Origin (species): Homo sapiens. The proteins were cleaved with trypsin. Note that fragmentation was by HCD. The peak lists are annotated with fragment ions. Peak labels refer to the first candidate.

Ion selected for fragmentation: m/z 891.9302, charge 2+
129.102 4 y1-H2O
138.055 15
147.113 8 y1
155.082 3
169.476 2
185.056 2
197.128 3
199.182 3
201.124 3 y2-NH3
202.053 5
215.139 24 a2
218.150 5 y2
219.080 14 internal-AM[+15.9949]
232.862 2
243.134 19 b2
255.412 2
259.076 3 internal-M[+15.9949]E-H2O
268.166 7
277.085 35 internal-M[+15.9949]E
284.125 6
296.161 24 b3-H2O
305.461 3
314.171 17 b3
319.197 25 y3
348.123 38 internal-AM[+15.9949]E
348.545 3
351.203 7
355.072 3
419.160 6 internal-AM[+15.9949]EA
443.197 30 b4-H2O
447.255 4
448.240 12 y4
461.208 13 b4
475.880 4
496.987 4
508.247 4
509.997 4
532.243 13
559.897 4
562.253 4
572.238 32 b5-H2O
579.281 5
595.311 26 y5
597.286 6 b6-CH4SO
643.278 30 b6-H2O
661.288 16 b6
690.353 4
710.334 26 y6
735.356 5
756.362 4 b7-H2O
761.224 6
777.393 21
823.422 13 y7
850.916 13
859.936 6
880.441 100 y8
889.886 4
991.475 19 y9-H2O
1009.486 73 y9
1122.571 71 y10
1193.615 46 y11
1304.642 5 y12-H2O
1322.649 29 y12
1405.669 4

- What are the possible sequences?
  ELAM[+15.9949]EALEGLDFETAK (prob. 99%)

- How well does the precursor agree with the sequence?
  The calculated m/z is 891.9269, so the error is +3.7 ppm.

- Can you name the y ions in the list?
  y1, y2, y3, y4, y5, y6, y7, y8, y9, y10, y11 and y12.